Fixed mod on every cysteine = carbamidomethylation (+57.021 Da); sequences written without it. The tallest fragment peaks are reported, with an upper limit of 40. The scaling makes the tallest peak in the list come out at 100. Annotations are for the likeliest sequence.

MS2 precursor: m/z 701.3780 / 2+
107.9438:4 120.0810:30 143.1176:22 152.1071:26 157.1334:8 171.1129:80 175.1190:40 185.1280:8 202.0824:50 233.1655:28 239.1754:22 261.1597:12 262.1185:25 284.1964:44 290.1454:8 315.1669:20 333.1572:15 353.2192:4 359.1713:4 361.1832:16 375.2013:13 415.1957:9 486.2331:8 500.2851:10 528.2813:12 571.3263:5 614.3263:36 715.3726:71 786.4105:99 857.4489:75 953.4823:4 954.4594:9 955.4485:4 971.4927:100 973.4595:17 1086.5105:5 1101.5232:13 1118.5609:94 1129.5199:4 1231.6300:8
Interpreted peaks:
175.1190,y1+
290.1454,y2+
361.1832,y3+
614.3263,y5+
715.3726,y6+
786.4105,y7+
857.4489,y8+
971.4927,y9+
1118.5609,y10+
171.1129,b2+
284.1964,b3+
953.4823,y9-H2O+
954.4594,y9-NH3+
1101.5232,y10-NH3+
528.2813,b5-NH3+
143.1176,a2+
157.1334,internal-AI-CO
185.1280,internal-AI
233.1655,internal-IF-CO
261.1597,internal-IF
262.1185,internal-FN
333.1572,internal-FNA
375.2013,internal-IFN
120.0810,imm. F
Proposed peptide: VAIFNAATGK(+68.03)ADR
Estimated confidence: fairly high, 90%
Calculated monoisotopic mass: 1400.7412 Da
Error: +0.2 ppm
Matched intensity: 81%
Backbone bonds with an ion: 10 of 12
Neutral mass: 1400.741 Da
Stretches of unproven order: V1-A2, G9-K10

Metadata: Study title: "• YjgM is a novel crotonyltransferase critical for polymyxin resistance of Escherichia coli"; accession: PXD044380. organism=Escherichia coli. Experimental condition: material: whole-cell protein; genotype: wild type; extract: crotonyl-lysine peptide enrichment. For digestion, trypsin was used. Mass spectrometer: Q Exactive. Fragmentation method: HCD.